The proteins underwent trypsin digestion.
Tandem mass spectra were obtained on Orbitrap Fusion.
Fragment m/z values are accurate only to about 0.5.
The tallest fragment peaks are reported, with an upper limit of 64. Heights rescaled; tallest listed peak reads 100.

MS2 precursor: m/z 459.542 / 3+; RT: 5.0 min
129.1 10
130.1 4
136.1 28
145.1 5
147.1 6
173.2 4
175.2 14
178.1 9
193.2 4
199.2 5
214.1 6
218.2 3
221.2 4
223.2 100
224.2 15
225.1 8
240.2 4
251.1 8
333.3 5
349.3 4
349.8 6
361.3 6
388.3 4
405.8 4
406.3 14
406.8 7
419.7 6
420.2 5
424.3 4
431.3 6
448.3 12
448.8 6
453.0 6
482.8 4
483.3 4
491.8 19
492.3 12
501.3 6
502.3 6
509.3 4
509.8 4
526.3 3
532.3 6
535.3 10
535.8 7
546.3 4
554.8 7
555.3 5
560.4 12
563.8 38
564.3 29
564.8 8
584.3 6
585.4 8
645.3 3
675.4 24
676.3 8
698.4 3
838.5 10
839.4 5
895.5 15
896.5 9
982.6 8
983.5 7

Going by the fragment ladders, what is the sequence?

The 3+ precursor ion, m/z 459.542, has neutral mass 1375.604 Da.

From the C-terminus, the y series, with water plus one proton (19.018) as its origin:
y1 175.2: +156.2 = R
y3 431.3: +256.1 = perhaps K/Q + K/Q
y4 560.4: +129.1 = E
y5 675.4: +115.0 = D
y6 838.5: +163.1 = Y
y7 895.5: +57.0 = G
y8 982.6: +87.1 = S
Between the last y ion and the whole peptide (MH+): 394.0 = an open gap

What the steps support is <gap 394.0>SGYDE<gap 256.1>R; they leave the rest open.

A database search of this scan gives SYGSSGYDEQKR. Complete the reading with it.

SYGS weighs 394.149, for the gap of 394.0.
QK weighs 256.154, for the gap of 256.1.
Its calculated mass is 1375.600 Da, and the precursor gives 1375.604.

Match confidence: 0.99
Ions assigned: 136.1 is immonium Y, 175.2 is y1, 223.2 is a2, 251.1 is b2, 419.7 is y6++, 431.3 is y3, 448.3 is y7++, 491.8 is y8++, 535.3 is y9++, 560.4 is y4, 563.8 is y10++, 645.3 is y11++, 675.4 is y5, 676.3 is y5 iso1, 838.5 is y6, 839.4 is y6 iso1, 895.5 is y7, 896.5 is y7 iso1, 982.6 is y8, 983.5 is y8 iso1